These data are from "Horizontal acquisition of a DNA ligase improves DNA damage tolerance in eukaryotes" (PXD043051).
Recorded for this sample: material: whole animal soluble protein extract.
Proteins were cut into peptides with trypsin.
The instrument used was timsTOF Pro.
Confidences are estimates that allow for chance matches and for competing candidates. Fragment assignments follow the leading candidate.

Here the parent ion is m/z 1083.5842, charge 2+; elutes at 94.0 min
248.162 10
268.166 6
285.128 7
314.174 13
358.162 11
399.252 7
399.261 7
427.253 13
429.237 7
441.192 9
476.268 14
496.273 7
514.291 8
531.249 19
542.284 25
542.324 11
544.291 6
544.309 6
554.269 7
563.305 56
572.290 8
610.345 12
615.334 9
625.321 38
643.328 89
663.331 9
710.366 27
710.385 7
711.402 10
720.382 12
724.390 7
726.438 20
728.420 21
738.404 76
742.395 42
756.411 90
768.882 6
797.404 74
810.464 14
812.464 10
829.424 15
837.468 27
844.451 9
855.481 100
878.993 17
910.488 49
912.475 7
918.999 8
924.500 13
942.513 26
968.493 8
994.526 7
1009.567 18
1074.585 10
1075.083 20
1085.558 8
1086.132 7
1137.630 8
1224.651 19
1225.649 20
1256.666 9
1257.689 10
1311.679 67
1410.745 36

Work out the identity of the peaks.
y2 (248.162), b3 (314.174), int. ELD (358.162), a4 (399.261), b4 (427.253), int. DTLV (429.237), y4 (476.268), a5 (514.291), b5 (542.284), y5 (563.305), a6 (615.334), b6-H2O (625.321), b6 (643.328), y6 (710.366), a7 (728.420), b7-H2O (738.404), b7 (756.411), y7 (797.404), b8-H2O (837.468), b8 (855.481), y8 (910.488), b9-H2O (924.500), b9 (942.513), y9 (1009.567), prec-H2O++ (1074.585), prec-NH3++ (1075.083), y10 (1137.630), y11 (1224.651), y11 iso1 (1225.649), b12 (1256.666), y12 (1311.679), y13 (1410.745)

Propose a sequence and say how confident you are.
* ALELDTLVSSQVLSFSEVTK [firm, 99%]

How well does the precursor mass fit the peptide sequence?
The theoretical value, m/z 1083.5806, yields a relative error of +3.3 ppm.

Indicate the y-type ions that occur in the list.
y2, y4, y5, y6, y7, y8, y9, y10, y11, y12 and y13.

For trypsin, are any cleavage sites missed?
None were missed.

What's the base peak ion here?
m/z 855.481 represents b8, namely the first 8 residues (ALELDTLV), charge 1+.